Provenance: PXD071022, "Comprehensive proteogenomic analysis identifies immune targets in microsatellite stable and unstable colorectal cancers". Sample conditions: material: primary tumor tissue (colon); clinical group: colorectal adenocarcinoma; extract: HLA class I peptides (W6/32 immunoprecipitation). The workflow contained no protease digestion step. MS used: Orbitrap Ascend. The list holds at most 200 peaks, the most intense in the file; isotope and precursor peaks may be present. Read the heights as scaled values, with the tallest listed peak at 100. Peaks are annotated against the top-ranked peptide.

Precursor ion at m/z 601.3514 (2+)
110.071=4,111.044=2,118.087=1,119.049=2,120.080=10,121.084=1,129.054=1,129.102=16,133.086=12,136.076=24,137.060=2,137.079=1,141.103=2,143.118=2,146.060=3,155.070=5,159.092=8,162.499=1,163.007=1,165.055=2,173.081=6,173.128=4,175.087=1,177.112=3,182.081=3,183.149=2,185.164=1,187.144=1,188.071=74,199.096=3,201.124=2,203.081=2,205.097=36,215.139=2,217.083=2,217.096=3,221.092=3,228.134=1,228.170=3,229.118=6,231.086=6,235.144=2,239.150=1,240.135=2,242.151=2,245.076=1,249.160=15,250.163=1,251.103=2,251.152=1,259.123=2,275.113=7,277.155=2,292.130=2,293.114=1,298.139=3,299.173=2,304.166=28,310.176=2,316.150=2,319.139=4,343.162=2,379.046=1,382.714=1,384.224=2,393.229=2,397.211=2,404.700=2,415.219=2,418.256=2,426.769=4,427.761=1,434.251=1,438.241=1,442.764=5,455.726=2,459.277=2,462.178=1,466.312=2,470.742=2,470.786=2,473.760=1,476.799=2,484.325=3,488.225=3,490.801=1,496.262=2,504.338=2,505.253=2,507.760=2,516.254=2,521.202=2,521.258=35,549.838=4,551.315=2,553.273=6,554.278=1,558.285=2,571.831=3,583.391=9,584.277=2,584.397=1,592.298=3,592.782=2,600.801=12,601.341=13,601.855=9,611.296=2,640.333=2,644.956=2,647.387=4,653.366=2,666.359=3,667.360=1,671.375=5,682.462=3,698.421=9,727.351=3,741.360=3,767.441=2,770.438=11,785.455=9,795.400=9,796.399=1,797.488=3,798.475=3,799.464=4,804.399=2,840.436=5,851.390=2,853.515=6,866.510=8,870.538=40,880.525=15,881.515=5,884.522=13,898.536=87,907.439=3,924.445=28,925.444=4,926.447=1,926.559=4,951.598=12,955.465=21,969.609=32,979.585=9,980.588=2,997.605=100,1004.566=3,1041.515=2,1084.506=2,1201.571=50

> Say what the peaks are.
- y1, 205.097
- y2, 304.166
- b2, 228.170
- b4, 484.325
- b5, 583.391
- b6, 698.421
- b7, 785.455
- b7(2+), 393.229
- b8, 898.536
- b9, 997.605
- b4-18, 466.312
- b7-18, 767.441
- b7-18(2+), 384.224
- b8-18, 880.525
- b8-17, 881.515
- b9-18, 979.585
- a8, 870.538
- a9, 969.609
- internal-DSI-18, 298.139
- internal-DSI, 316.150
- internal-QVD, 343.162
- internal-VDSI, 415.219
- imm(W), 159.092
- b5 M+1, 584.397
- b9-18 M+1, 980.588

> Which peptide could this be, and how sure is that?
KVKQVDSIVW, firm, 99%

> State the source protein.
SLAM family member 7 (SLAMF7, Q9NQ25), residues 44 to 53.

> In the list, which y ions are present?
y1 and y2.